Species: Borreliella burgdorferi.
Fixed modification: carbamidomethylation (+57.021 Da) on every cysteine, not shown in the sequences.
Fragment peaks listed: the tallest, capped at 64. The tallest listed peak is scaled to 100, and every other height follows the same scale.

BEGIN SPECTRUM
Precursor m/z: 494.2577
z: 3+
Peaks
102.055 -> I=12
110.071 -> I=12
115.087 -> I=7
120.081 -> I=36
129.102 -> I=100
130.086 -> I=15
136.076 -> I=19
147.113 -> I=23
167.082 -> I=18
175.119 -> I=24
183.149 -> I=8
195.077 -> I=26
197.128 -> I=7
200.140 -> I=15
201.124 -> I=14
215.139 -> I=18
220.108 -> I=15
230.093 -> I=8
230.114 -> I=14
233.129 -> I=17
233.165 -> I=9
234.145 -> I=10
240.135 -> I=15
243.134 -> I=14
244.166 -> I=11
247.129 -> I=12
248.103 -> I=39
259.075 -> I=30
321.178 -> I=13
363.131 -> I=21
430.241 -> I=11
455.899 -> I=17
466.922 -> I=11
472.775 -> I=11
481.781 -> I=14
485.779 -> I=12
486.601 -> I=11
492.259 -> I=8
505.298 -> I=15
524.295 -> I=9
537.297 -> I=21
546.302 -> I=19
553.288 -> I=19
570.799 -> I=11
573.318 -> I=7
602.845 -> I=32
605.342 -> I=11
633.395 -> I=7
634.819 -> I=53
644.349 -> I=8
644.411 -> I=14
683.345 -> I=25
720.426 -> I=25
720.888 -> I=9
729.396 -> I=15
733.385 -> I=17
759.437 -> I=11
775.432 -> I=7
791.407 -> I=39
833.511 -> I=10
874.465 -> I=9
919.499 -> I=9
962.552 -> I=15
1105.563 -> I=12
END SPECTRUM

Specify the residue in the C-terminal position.
K = lysine.

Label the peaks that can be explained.
147.113 y1, 234.145 y2, 321.178 y3, 505.298 y5, 633.395 y6, 720.426 y7, 833.511 y8, 962.552 y9, 481.781 y9^2, 546.302 y10^2, 602.845 y11^2, 129.102 y1-18, 130.086 y1-17, 472.775 y9-18^2, 537.297 y10-18^2, 259.075 b2-18, 102.055 a1

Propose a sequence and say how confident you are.
EM[Oxidation]LEEISKAISSK, probability 99%

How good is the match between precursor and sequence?
theoretical_mz=494.2570; error=+1.5 ppm.

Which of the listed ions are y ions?
y1, y2, y3, y5, y6, y7, y8, y9, y10 and y11.